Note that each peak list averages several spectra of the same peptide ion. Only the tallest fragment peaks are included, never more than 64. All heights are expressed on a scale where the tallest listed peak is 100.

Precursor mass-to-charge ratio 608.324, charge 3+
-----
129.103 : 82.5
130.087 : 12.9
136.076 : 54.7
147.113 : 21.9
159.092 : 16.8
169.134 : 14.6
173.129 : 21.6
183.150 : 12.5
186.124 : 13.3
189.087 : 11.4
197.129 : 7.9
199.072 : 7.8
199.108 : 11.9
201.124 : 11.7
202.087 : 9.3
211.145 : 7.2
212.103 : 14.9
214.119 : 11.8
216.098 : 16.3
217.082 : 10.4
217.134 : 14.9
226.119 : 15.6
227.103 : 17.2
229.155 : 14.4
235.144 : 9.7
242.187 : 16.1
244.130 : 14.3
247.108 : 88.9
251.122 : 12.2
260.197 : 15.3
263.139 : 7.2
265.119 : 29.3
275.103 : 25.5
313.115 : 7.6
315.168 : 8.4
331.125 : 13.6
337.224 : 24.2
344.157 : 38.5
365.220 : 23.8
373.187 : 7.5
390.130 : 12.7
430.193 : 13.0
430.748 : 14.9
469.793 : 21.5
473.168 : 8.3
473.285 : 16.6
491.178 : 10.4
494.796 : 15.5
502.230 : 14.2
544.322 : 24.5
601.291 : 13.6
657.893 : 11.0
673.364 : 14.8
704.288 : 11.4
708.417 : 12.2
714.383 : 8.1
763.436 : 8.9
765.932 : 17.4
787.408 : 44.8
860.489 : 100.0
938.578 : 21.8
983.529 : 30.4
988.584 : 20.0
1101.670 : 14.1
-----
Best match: EYDTNVLKPFQEVLK, 0.99
Chemical formula: C84H131N19O26 | Calculated mass: 1821.9513 Da | Share of listed intensity explained: 47%
Ions assigned: 129.103 is y1-H2O | 130.087 is y1-NH3 | 136.076 is imm Y | 147.113 is y1 | 242.187 is y2-H2O | 260.197 is y2 | 265.119 is a2 | 275.103 is b2-H2O | 313.115 is DTN-H2O internal | 315.168 is TNV internal | 331.125 is DTN internal | 373.187 is PFQ internal | 390.130 is b3-H2O | 430.193 is DTNV internal | 430.748 is y7^2 | 491.178 is b4-H2O | 494.796 is y8^2 | 502.230 is PFQE internal | 601.291 is PFQEV internal | 657.893 is y11^2 | 704.288 is b6-H2O | 708.417 is y12^2 | 714.383 is PFQEVL internal | 763.436 is y6 | 765.932 is y13^2 | 860.489 is y7 | 988.584 is y8 | 1101.670 is y9

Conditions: The biological material was derived from Escherichia coli. Fragment ions were generated by HCD.